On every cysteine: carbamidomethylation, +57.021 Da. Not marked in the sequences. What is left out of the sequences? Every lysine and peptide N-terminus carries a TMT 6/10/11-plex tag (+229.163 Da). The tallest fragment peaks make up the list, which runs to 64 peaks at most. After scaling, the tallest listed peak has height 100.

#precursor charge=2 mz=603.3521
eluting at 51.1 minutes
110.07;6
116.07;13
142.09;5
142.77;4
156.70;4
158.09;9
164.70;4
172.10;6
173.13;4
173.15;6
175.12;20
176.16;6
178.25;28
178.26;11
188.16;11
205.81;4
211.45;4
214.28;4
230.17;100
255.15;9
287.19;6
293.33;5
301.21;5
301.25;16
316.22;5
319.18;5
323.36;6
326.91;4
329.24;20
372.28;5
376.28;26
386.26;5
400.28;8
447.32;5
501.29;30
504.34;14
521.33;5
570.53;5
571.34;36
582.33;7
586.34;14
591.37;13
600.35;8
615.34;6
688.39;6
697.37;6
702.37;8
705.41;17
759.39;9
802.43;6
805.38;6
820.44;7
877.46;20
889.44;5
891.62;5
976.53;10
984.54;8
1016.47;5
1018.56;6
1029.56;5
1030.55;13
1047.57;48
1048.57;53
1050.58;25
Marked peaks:
y1 376.28
y2 447.32
y3 504.34
y4 591.37
y5 705.41
y6 820.44
y7 877.46
b1 329.24
b2 386.26
b3 501.29
b4 615.34
b5 702.37
b6 759.39
y5-NH3 688.39
y6-H2O 802.43
a1 301.25
cleaved tag 230.17
Hits: {"VGDNSGAK": "99%"}
Chemical formula: C45[13C]8H90N12[15N]2O17
Calculated monoisotopic mass: 1204.6817 Da
Intensity explained: 39%
Bonds covered: 7 of 7
Residues whose order the peaks leave open: none

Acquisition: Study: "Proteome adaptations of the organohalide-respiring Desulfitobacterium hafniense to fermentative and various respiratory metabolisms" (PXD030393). The specimen is from Desulfitobacterium hafniense DCB-2. Sample conditions: strain: DCB-2; material: cells; extract: OFF-Gel peptide fraction; fraction: 07. The sample was digested using trypsin. Setup: Orbitrap Fusion Lumos, HCD.